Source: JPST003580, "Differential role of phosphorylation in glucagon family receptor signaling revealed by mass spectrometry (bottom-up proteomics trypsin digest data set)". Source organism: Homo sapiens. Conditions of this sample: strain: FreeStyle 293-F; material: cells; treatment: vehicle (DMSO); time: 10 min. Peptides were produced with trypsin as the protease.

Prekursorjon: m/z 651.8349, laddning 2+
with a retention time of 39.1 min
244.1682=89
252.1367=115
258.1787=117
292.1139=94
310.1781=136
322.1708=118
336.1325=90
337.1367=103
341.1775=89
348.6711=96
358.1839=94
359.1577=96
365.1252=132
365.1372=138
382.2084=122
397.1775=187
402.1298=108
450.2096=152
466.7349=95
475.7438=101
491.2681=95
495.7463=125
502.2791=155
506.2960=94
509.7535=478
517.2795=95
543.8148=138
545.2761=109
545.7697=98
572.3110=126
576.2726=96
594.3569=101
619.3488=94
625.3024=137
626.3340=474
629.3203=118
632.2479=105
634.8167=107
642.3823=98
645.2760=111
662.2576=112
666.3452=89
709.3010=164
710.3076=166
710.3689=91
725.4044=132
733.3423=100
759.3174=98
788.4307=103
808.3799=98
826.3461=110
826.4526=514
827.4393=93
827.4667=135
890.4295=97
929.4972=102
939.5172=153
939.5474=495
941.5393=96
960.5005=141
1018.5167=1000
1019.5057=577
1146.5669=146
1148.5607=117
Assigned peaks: 709.3010 (y5) | 808.3799 (y6) | 1018.5167 (y8) | 509.7535 (y8^2) | 545.2761 (y9^2) | 1146.5669 (y10) | 382.2084 (b4) | 594.3569 (b6) | 759.3174 (internal PLVC[+57.0215]C[+57.0215]E)
ID: [+57.0215]-VGAPLVC[+57.0215]C[+57.0215]EIK - probable, 90%
PTMs: carbamidomethylation on the N-terminus, carbamidomethylation on C7 and carbamidomethylation on C8
Calculated mass: 1301.6472 Da
Bonds covered: 6 of 10
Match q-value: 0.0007
Protein's organism: Homo sapiens
Neutral mass: 1301.655 Da
Stretches of unproven order: C7-K11